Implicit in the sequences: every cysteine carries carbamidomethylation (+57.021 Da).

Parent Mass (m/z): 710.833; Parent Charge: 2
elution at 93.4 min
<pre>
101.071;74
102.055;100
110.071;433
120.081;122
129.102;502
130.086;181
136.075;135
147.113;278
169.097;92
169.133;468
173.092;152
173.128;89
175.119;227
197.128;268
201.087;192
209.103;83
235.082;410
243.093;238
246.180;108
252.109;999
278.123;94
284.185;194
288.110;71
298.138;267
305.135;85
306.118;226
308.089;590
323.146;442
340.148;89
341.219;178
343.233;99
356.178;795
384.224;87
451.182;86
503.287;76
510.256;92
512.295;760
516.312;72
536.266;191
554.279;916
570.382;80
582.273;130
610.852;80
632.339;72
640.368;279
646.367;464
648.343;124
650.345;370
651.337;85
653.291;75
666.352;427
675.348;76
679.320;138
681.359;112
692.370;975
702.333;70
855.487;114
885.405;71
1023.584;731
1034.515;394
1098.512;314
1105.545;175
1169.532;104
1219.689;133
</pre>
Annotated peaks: 147.113 [y(1) +K] | 1098.512 [y(9)] | 252.109 [b(2) +NH] | 323.146 [b(3) +A] | 129.102 [y(1)-H2O] | 130.086 [y(1)-NH3] | 1034.515 [y(9)-CH4SO] | 1105.545 [y(10)-CH4SO] | 235.082 [b(2)-NH3] | 305.135 [b(3)-H2O] | 306.118 [b(3)-NH3] | 101.071 [imm. Q] | 110.071 [imm. H] | 136.075 [imm. Y]
Best candidate: NHAPSDLYQM[Oxidation]TK
Confidence: 0.90
PTMs: oxidation on M10; Monoisotopic mass: 1419.6453 Da; Bond coverage: 3 of 11; Source protein: Argininosuccinate synthase (ass1, Q66I24); Residues: 199-210; Taxon: Danio rerio; Observed mass: 1419.651 Da; Residues whose order the peaks leave open: N1-H2, P4-T11

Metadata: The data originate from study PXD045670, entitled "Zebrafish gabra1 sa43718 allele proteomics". Taxonomy: Danio rerio. Proteomics of whole brain homogenates from zebrafish larvae carrying the gabra1 sa43718 nonsense allele compared with wildtype siblings. Pools of nine brains per genotype with two biological replicates were analysed to find proteins with abnormal expression after loss of gabra1 function. Proteolysis: trypsin. Tandem mass spectra were obtained on Q Exactive.